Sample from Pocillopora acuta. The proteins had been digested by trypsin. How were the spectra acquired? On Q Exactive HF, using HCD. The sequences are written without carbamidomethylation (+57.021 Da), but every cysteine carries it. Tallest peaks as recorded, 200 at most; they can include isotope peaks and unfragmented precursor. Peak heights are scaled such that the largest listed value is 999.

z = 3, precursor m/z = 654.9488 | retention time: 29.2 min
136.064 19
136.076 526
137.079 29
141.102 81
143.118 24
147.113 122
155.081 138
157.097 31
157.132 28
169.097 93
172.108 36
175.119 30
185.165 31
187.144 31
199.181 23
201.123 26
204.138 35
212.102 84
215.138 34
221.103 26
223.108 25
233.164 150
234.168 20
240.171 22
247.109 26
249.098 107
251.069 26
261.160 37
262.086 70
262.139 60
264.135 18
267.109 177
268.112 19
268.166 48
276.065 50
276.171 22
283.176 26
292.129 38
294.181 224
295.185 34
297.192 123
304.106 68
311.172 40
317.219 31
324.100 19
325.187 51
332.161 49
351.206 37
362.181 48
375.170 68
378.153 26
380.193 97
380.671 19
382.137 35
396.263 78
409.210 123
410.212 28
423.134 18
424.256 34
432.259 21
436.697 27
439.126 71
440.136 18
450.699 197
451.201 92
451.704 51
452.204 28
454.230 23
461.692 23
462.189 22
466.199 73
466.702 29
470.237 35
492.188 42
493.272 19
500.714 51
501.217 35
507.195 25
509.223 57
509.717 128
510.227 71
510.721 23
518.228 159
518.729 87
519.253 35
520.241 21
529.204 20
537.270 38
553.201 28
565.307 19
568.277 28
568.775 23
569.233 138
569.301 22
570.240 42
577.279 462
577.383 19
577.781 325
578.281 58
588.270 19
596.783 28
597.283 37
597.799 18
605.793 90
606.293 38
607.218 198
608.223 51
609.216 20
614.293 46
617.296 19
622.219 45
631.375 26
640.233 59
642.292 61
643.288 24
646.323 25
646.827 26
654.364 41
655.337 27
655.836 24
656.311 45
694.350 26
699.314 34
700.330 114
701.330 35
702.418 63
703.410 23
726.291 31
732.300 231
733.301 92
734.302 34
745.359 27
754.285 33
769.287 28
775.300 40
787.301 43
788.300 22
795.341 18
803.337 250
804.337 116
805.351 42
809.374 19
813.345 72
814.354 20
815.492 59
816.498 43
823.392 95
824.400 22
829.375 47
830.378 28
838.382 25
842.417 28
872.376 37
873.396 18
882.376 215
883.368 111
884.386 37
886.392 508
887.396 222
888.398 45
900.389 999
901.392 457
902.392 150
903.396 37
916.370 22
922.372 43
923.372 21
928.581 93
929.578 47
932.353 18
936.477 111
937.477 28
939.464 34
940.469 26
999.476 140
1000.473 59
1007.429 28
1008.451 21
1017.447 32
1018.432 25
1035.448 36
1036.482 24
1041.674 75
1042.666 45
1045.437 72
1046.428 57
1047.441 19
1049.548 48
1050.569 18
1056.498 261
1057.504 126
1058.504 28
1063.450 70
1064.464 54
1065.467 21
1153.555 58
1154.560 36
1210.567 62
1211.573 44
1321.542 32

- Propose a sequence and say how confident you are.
  LFDEHGNSYPAYCDFK
Reliability: confident, 99%
Next best: nothing close

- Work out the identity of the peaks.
  - 147.113: y1
- 294.181: y2
- 409.210: y3
- 569.233: y4
- 732.300: y5
- 803.337: y6
- 1321.542: y11
- 261.160: b2
- 642.292: b5
- 699.314: b6
- 813.345: b7
- 900.389: b8
- 450.699: b8++
- 1063.450: b9
- 276.171: y2-H2O
- 916.370: y15-H2O++
- 795.341: b7-H2O
- 882.376: b8-H2O
- 883.368: b8-NH3
- 1045.437: b9-H2O
- 1046.428: b9-NH3
- 233.164: a2
- 614.293: a5
- 1035.448: a9
- 332.161: int. YPA
- 382.137: int. DEH
- 423.134: int. CDF
- 439.126: int. YCD
- 492.188: int. PAYC
- 529.204: int. FDEH
- 607.218: int. PAYCD
- 754.285: int. PAYCDF
- 136.076: immonium Y
- 137.079: immonium Y iso1
- 234.168: a2 iso1
- 295.185: y2 iso1
- 410.212: y3 iso1
- 451.201: b8++ iso1
- 451.704: b8++ iso2
- 452.204: b8++ iso3
- 570.240: y4 iso1
- 608.223: int. PAYCD iso1
- 733.301: y5 iso1
- 734.302: y5 iso2
- 804.337: y6 iso1
- 814.354: b7 iso1
- 901.392: b8 iso1
- 902.392: b8 iso2
- 903.396: b8 iso3
Looks chimeric with: VGPGLGEYQFDK, 2+, precursor 655.32. Ions: b2 157.097, y2 262.139, b4 311.172, b5 424.256, y4 537.270, y5 700.330, y6 829.375, y7 886.392, y8 999.476, y9 1056.498, y10 1153.555, y11 1210.567